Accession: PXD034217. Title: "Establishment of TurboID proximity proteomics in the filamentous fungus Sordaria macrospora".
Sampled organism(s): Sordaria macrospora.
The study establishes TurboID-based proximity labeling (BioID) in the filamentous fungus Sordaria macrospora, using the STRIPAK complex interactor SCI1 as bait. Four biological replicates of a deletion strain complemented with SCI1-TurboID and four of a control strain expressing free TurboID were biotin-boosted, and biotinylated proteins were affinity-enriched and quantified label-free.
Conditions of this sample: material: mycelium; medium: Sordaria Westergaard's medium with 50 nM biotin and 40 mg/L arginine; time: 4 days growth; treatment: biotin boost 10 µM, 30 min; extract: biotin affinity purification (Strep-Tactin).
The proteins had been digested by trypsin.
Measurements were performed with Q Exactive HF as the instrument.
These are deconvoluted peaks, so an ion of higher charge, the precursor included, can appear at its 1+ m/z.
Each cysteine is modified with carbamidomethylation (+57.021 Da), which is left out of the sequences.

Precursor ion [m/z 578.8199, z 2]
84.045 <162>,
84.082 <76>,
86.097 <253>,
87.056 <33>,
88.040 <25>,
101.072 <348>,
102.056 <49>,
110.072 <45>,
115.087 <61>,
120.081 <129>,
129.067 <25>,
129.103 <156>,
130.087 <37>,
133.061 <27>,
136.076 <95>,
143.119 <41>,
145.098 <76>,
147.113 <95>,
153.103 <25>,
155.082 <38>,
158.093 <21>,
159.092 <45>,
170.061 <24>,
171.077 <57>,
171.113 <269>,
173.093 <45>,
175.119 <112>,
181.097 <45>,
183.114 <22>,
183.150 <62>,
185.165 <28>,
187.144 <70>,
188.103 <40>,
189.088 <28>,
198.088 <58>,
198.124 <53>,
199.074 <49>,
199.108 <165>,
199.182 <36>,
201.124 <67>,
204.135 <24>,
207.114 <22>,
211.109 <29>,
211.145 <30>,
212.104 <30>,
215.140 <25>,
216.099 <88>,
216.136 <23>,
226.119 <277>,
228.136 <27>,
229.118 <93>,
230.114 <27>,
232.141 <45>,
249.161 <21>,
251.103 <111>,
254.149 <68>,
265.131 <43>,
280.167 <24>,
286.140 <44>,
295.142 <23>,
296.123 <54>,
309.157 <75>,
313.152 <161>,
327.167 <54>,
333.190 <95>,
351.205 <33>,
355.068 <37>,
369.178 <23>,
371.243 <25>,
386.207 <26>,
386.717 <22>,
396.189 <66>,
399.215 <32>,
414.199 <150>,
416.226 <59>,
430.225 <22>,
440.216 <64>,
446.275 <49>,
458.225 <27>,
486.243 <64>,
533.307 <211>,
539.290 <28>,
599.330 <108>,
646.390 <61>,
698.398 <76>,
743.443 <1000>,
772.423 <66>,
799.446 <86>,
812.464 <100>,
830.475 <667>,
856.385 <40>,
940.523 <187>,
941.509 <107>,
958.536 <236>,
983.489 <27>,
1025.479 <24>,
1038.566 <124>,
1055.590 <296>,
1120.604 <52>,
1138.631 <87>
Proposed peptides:
1. TPQSPISITGR, probability 99%
Modified residues: none
Molecular formula: C49H85N15O17
Error: +0.4 ppm
Matched intensity: 66%
Source protein: Elongation factor 1 alpha-like protein (SMACR_06156, A0A8S8ZEB7)
Location: 395-405
Annotation: y1 at 175.12, y2 at 232.14, y3 at 333.19, y4 at 446.28, y5 at 533.31, y6 at 646.39, y7 at 743.44, y8 at 830.48, y9 at 958.54, y10 at 1055.59, b2 at 199.11, b3 at 327.17, b4 at 414.20, y1-NH3 at 158.09, y8-H2O at 812.46, y9-H2O at 940.52, y9-NH3 at 941.51, y10-NH3 at 1038.57, b2-H2O at 181.10, b3-H2O at 309.16, b4-H2O at 396.19, a2 at 171.11, a4 at 386.21, int IS-H2O at 183.11, int PI-CO at 183.15, int IT-CO at 187.14, int QS-CO at 188.10, int QS-H2O at 198.09, int PQ-CO at 198.12, int IS at 201.12, int PI at 211.15, int IT at 215.14, int QS at 216.10, int PQ at 226.12, int PQS-H2O at 295.14, int PQS at 313.15, imm Q-NH3 at 84.05, imm L/I at 86.10, imm Q at 101.07